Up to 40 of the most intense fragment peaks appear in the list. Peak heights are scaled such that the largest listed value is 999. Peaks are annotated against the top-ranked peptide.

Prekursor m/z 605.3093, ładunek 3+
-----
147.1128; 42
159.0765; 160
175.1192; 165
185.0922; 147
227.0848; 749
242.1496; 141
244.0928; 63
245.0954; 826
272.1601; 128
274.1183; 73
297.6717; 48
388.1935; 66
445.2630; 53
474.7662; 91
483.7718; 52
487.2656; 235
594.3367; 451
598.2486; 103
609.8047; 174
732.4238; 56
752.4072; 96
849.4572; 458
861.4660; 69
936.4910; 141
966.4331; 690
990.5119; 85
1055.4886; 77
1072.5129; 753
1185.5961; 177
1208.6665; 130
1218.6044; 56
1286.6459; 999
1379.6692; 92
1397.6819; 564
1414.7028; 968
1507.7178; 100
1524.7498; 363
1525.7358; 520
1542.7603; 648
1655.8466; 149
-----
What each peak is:
m/z 1286.65: y11
m/z 1414.70: y12
m/z 1072.51: y9
m/z 1542.76: y13
m/z 1397.68: y12-NH3
m/z 1525.74: y13-NH3
m/z 1524.75: y13-H2O
m/z 1185.60: y10
m/z 175.12: y1
m/z 159.08: b2
m/z 1655.85: y14
m/z 242.15: int LQ
m/z 272.16: b3
m/z 1055.49: y9-NH3
m/z 388.19: y6++
m/z 244.09: int EN
m/z 445.26: y3
Top candidate: SALQQTLPAENTDNRR (confidence 99%)
Mods: none
Molecular formula: C73H124N26O28
Matched intensity: 55%
Bonds covered: 9 of 15
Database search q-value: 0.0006
Organism: Mus musculus
Precursor neutral mass: 1812.906 Da
Specificity: one end was not made by the enzyme
Order not shown by the fragments: S1-A2, P8-E10, N11-D13, N14-R15

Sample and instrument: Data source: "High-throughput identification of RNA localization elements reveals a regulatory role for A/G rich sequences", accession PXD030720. Sampled organism(s): Mus musculus. Sample conditions: material: RNA pull-down eluate from differentiated neuronal cell lysate; extract: desthiobiotinylated RNA affinity purification. Proteins were digested with trypsin. What were the spectra measured on? Q Exactive HF. The peak lists were processed by MaxQuant, which moves fragments of known charge to their 1+ m/z.